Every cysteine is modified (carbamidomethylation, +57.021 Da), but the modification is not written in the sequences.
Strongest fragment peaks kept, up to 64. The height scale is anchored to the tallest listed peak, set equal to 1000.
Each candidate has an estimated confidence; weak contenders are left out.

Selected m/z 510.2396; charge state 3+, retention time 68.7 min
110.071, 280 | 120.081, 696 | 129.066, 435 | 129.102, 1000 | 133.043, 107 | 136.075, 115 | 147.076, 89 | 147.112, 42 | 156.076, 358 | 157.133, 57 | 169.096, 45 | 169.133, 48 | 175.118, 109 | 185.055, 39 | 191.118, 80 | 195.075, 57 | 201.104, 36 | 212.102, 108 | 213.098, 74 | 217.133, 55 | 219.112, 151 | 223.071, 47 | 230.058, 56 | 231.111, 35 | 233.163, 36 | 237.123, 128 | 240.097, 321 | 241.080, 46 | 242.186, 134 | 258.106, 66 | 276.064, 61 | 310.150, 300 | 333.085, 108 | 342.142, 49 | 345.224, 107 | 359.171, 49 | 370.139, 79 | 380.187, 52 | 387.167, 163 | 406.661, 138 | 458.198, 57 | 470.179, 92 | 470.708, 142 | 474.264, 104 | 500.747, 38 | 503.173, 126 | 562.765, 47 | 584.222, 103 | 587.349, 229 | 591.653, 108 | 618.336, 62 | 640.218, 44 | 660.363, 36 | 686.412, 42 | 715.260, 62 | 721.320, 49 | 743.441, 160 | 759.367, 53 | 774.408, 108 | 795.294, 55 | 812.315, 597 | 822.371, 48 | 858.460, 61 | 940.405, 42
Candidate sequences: {"EQFALKPMNCPGH": 0.99}
Mods: only the fixed ones
Formula: C66H101N19O19S2
Share of listed intensity explained: 50%
Bonds covered: 10 of 12
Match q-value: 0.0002
Neutral mass: 1527.697 Da
Cleavage: one end was not made by the enzyme
Order not fixed by the main ion series: E1-Q2, A4-L5
Ion assignments:
mz,ion
110.07,H immonium
120.08,F immonium
133.04,C(cam) immonium
156.08,y1
191.12,int. FA-CO
213.10,y2
219.11,int. FA
240.10,b2-H2O
241.08,b2-NH3
242.19,int. LK
258.11,b2
310.15,y3
387.17,b3-H2O
406.66,y7++
458.20,b4-H2O
470.18,y4
470.71,y8++
503.17,int. PMNC
562.77,y10++
584.22,y5
715.26,y6
795.29,y7-NH3
812.32,y7
940.41,y8

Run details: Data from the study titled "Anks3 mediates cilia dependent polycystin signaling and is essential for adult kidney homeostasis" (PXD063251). Sampled organism(s): Mus musculus. The peptides come from proteins digested with trypsin. These spectra were measured on Q Exactive Plus.